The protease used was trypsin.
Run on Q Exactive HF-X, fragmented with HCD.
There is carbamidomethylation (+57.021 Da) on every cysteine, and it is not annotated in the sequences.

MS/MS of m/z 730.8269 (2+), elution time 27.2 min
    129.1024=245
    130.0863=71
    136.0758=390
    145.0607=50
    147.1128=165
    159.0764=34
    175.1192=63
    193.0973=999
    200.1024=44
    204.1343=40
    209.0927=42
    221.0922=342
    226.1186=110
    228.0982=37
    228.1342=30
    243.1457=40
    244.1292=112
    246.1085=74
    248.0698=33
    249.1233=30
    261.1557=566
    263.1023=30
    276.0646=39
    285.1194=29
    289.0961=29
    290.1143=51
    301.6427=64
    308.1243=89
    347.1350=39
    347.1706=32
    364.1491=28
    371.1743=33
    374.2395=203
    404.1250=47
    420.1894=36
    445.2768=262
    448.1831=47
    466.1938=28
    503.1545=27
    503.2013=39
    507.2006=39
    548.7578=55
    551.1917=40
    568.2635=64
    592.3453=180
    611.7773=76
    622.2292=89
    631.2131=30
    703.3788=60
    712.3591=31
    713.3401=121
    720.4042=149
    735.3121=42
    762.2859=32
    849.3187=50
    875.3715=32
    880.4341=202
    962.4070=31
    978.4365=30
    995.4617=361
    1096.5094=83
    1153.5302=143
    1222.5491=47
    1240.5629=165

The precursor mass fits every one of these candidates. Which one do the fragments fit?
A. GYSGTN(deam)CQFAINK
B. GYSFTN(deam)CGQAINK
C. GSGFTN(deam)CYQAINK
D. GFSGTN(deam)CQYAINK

Select A (GYSGTN(deam)CQFAINK). How many b and y ions does each candidate match? 15 for A, 8 for B, 5 for C and 4 for D.

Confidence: 0.99
Assignments: 129.1024 = y1-H2O, 130.0863 = y1-NH3, 136.0758 = Imm-Y, 145.0607 = int(SG), 147.1128 = y1, 159.0764 = int(GT), 193.0973 = a2, 221.0922 = b2, 228.0982 = int(SGT-H2O), 228.1342 = int(IN), 243.1457 = y2-H2O, 244.1292 = y2-NH3, 246.1085 = int(SGT), 248.0698 = int(N(deam)C-CO), 261.1557 = y2, 276.0646 = int(N(deam)C), 289.0961 = int(CQ), 290.1143 = b3-H2O, 308.1243 = b3, 347.1350 = b4-H2O, 347.1706 = int(QFA), 374.2395 = y3, 404.1250 = int(N(deam)CQ), 445.2768 = y4, 448.1831 = b5-H2O, 466.1938 = b5, 507.2006 = int(CQFA), 548.7578 = y9^2, 551.1917 = int(N(deam)CQF), 568.2635 = y10-H2O^2, 592.3453 = y5, 611.7773 = y11-H2O^2, 703.3788 = y6-NH3, 720.4042 = y6, 880.4341 = y7, 978.4365 = y8-NH3, 995.4617 = y8, 1096.5094 = y9, 1153.5302 = y10, 1222.5491 = y11-H2O, 1240.5629 = y11